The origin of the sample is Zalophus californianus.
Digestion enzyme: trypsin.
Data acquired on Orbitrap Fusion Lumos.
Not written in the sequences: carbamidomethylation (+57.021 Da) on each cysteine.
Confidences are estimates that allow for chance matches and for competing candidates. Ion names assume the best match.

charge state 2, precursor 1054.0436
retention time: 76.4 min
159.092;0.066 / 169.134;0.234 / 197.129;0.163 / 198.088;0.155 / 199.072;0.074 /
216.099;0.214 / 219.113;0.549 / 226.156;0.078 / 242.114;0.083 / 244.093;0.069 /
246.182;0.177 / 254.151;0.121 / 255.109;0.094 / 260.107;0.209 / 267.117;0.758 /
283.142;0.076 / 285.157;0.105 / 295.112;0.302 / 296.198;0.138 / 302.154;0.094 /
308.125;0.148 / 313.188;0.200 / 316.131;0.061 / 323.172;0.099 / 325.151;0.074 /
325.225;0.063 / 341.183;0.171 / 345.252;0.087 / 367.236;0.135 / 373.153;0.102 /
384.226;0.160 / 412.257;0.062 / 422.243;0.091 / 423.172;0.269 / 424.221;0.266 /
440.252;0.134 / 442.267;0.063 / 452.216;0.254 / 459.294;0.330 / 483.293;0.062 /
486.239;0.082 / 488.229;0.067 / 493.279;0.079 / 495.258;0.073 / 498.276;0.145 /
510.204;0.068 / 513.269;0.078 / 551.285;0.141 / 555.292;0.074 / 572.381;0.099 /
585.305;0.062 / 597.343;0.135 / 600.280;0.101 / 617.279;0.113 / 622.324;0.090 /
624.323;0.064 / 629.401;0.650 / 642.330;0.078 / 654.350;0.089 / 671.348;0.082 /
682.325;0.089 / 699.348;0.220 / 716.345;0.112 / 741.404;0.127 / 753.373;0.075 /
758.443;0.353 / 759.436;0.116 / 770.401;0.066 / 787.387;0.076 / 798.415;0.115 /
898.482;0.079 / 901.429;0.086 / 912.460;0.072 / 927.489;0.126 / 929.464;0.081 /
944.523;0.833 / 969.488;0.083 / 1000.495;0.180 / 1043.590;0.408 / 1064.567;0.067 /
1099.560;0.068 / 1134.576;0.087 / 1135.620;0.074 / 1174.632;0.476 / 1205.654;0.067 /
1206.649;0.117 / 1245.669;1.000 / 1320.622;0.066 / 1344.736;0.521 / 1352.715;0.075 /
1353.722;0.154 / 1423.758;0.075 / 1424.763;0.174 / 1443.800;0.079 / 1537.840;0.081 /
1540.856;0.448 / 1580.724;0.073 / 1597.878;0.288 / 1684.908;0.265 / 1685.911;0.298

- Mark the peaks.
  246.182 y2+ +VK, 345.252 y3+ +V, 459.294 y4+ +N, 572.381 y5+ +L, 629.401 y6+ +G, 758.443 y7+ +E, 944.523 y8+ +W, 1043.590 y9+ +V, 1174.632 y10+ +M, 1245.669 y11+ +A, 1344.736 y12+ +V, 1443.800 y13+ +V, 1540.856 y14+ +P, 1597.878 y15+ +G, 1684.908 y16+ +S, 295.112 b2+ +YM, 423.172 b3+ +Q, 510.204 b4+ +S, 442.267 y4-NH3+, 927.489 y8-NH3+, 898.482 y17-NH3++, 267.117 a2+, 169.134 internal PV-CO, 197.129 internal PV, 198.088 internal QS-H2O, 216.099 internal QS, 242.114 internal SGP, 254.151 internal GPV, 260.107 internal MQ, 285.157 internal GLN, 296.198 internal PVV, 302.154 internal VAM, 313.188 internal NVV, 316.131 internal WE, 341.183 internal SGPV, 367.236 internal PVVA, 373.153 internal WEG, 384.226 internal GLNV, 486.239 internal WEGL, 498.276 internal PVVAM, 597.343 internal PVVAMV, 159.092 imm W, 1685.911 y16+ isotope

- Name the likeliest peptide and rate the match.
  {"YMQSGPVVAMVWEGLNVVK": "almost certain"}

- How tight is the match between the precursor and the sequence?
  We calculate m/z 1054.0394, so the error is +4.0 ppm.

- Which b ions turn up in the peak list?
  b2, b3 and b4.

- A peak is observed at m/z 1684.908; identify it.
  m/z 1684.908, ion y16+, the last 16 residues (SGPVVAMVWEGLNVVK), charge 1+.